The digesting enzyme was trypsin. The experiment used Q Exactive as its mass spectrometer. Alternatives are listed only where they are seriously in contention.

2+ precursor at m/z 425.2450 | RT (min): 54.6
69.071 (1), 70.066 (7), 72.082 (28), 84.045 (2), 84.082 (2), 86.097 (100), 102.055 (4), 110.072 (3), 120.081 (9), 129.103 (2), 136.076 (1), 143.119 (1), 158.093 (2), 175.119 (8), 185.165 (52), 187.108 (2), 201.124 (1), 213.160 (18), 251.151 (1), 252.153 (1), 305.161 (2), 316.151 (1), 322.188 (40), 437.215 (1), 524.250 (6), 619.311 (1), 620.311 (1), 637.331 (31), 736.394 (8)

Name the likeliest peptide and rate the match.
IVLSDFR
Match probability: 99%

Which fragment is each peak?
72.082 (Imm-V), 86.097 (Imm-L/I), 120.081 (Imm-F), 158.093 (y(1)-17), 175.119 (y(1)), 185.165 (a(2)), 201.124 (internal LS), 213.160 (b(2)), 305.161 (y(2)-17), 316.151 (internal LSD), 322.188 (y(2)), 437.215 (y(3)), 524.250 (y(4)), 637.331 (y(5)), 736.394 (y(6))

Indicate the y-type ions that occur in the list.
y1, y2, y3, y4, y5 and y6.